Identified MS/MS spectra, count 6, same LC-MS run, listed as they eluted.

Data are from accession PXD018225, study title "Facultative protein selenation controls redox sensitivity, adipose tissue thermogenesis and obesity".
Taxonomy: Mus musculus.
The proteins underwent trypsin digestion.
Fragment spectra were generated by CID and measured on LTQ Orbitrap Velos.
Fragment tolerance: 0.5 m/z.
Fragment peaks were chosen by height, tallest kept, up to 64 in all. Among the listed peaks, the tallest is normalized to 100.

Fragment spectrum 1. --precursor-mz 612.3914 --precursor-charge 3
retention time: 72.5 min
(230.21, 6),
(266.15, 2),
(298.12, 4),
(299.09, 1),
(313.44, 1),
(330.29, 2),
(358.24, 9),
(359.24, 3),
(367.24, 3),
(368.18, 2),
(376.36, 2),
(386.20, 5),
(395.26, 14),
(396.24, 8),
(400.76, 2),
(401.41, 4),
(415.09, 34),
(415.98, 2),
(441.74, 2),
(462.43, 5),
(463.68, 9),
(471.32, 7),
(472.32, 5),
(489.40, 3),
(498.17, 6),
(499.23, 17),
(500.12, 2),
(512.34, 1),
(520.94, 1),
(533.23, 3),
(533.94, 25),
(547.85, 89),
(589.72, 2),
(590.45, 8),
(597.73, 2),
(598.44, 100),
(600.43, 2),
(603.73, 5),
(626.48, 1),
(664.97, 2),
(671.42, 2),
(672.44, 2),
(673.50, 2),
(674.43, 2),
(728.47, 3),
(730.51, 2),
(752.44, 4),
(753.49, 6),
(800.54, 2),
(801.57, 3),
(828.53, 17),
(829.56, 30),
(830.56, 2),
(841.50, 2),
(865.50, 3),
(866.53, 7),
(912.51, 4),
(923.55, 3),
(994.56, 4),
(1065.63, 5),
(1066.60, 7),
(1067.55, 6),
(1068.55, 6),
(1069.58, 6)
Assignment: (tmt)-SVAIGALAPLSHLK(tmt)
Probability: 90%
Peak annotations: y1 at 376.36, y2 at 489.40, y6 at 923.55, y6²⁺ at 462.43, y7 at 994.56, b6 at 728.47, b7 at 841.50, b8 at 912.51, y1-H2O at 358.24, y2-H2O at 471.32

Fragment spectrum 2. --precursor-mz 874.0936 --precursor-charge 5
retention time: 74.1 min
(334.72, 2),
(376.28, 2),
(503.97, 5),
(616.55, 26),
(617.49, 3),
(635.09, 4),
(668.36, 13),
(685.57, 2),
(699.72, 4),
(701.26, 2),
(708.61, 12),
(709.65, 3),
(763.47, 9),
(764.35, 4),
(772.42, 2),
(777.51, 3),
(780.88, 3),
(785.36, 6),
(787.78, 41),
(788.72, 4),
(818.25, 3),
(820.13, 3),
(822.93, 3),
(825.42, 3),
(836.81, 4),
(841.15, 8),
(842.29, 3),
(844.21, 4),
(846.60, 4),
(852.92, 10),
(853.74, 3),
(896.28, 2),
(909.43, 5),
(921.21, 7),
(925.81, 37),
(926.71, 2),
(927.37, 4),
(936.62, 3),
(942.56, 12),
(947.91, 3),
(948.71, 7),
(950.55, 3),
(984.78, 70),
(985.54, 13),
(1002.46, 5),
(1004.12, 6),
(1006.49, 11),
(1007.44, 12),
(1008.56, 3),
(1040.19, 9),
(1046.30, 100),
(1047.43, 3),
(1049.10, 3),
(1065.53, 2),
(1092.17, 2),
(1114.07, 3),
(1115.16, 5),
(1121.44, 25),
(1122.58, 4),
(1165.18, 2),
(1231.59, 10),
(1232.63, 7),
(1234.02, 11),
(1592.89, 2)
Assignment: (tmt)-QVEIPK(tmt)DVSAPPPVSK(tmt)PPAPTQPSPQPQIPC(nem)PAR
Probability: 90%
Peak annotations: y5 at 668.36, y5²⁺ at 334.72, y7 at 909.43, y8 at 1006.49, y8²⁺ at 503.97, y10 at 1231.59, y10²⁺ at 616.55, y12²⁺ at 708.61, y13²⁺ at 772.42, y14²⁺ at 822.93, y18²⁺ at 1004.12, b7²⁺ at 635.09, b16³⁺ at 787.78, b22³⁺ at 984.78, b24³⁺ at 1046.30, b26³⁺ at 1121.44, b29³⁺ at 1234.02, b10²⁺ or y6-H2O at 763.47, y10 M+1 at 1232.63

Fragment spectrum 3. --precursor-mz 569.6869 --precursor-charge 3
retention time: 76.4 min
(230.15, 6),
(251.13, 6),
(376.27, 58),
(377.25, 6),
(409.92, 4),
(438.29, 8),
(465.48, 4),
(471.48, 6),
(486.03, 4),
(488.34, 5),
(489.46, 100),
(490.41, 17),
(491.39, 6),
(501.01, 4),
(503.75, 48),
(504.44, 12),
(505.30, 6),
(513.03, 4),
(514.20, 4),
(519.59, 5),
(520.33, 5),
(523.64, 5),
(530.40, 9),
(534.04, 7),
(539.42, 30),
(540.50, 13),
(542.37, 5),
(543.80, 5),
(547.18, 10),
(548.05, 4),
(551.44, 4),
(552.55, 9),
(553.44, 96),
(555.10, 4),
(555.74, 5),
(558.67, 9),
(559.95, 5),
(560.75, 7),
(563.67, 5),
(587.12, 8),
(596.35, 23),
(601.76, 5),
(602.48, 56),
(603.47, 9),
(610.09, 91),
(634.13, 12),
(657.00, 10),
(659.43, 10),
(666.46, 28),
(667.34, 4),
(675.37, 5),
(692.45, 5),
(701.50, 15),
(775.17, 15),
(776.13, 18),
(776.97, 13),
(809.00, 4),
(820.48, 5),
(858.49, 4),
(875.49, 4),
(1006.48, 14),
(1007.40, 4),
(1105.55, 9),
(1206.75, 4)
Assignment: (tmt)-RDIFGGMVLLK(tmt)
Probability: 99%
Peak annotations: y1 at 376.27, y2 at 489.46, y3 at 602.48, y4 at 701.50, y8²⁺ at 547.18, y9 at 1206.75, b2²⁺ at 251.13, b5²⁺ at 409.92, b6 at 875.49, b6²⁺ at 438.29, b7 at 1006.48, b7²⁺ at 503.75, b8 at 1105.55, b8²⁺ at 553.44, b9²⁺ at 610.09, b10²⁺ at 666.46, b3-H2O at 596.35, b6-NH3 at 858.49, y1 M+1 at 377.25, y2 M+1 at 490.41, y3 M+1 at 603.47, b7 M+1 at 1007.40

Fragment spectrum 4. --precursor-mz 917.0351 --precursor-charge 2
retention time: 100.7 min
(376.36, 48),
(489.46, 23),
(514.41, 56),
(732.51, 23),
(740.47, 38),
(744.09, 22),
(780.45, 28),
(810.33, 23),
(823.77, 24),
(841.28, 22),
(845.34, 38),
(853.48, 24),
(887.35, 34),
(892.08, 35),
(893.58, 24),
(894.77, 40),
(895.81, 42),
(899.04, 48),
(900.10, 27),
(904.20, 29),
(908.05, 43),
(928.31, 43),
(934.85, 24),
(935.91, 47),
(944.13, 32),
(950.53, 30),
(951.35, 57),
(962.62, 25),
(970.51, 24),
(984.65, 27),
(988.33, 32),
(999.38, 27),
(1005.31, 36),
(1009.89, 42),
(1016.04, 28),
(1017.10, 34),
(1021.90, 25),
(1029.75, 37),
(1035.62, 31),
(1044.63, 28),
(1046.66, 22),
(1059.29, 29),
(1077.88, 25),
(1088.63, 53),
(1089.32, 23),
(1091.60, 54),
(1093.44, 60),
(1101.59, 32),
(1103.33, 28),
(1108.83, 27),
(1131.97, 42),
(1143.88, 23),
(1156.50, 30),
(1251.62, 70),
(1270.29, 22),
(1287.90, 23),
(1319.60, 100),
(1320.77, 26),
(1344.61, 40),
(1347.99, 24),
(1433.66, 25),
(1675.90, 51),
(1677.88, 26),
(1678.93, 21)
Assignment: (tmt)-GINPETFLNEIK(tmt)
Probability: 99%
Peak annotations: y1 at 376.36, y2 at 489.46, y4 at 732.51, y5 at 845.34, y7 at 1093.44, y9 at 1319.60, y10 at 1433.66, b3 at 514.41, b5 at 740.47, b6 at 841.28, b7 at 988.33, b8 at 1101.59, b10 at 1344.61, b7-H2O at 970.51, p-H2O²⁺ at 908.05, y9 M+1 at 1320.77

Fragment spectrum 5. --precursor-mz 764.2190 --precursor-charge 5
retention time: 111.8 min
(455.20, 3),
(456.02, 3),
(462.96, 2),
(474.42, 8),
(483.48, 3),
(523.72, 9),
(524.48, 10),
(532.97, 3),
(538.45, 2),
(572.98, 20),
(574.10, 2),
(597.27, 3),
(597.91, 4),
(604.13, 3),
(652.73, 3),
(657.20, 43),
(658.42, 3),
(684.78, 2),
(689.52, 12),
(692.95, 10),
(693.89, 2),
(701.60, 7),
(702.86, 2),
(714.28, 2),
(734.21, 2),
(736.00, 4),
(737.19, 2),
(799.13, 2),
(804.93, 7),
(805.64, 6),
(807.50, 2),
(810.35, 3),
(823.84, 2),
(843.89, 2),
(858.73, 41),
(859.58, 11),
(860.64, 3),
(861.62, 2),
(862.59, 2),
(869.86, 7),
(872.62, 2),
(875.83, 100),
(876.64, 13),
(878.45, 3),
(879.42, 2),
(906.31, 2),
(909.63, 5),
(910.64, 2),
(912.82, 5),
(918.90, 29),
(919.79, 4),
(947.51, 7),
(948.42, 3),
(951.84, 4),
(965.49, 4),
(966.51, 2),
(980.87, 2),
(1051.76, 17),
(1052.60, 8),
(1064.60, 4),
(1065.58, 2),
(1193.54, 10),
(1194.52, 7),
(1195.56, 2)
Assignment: (tmt)-YLWDASVEPDPEK(tmt)IPSFPPDLGFPERK(tmt)
Probability: 90%
Peak annotations: y10²⁺ at 692.95, y13²⁺ at 858.73, y13³⁺ at 572.98, y19³⁺ at 875.83, y20³⁺ at 918.90, b4 at 807.50, b5 at 878.45, b6 at 965.49, b7 at 1064.60, b8 at 1193.54, b14²⁺ at 1051.76, b6-H2O at 947.51, b6-H2O M+1 at 948.42, b6 M+1 at 966.51, b7 M+1 at 1065.58, b8 M+1 at 1194.52

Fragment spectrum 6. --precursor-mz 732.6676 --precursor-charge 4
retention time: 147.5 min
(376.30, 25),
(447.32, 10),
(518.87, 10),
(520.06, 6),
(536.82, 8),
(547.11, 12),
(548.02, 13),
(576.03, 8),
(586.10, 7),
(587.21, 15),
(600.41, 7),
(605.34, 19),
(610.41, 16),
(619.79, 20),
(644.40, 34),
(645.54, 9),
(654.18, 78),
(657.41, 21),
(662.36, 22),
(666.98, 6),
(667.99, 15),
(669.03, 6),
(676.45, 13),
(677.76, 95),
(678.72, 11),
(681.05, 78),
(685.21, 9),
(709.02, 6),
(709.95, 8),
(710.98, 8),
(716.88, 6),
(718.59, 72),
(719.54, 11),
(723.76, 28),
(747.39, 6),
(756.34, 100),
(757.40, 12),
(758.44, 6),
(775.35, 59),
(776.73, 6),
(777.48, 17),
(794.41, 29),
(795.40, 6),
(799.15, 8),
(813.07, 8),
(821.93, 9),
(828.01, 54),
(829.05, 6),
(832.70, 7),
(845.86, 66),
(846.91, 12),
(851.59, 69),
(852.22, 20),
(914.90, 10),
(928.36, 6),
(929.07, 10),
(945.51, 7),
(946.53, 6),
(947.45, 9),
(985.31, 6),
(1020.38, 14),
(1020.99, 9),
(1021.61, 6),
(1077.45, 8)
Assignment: (tmt)-RDGADIHSDLFISIAQAILGGTAK(tmt)
Probability: 90%
Peak annotations: y1 at 376.30, y2 at 447.32, y4 at 605.34, y5 at 662.36, y6 at 775.35, b16²⁺ at 985.31, b17²⁺ at 1020.38, b17³⁺ at 681.05, b18³⁺ at 718.59, b19³⁺ at 756.34, b21³⁺ at 794.41, b22³⁺ at 828.01, b23³⁺ at 851.59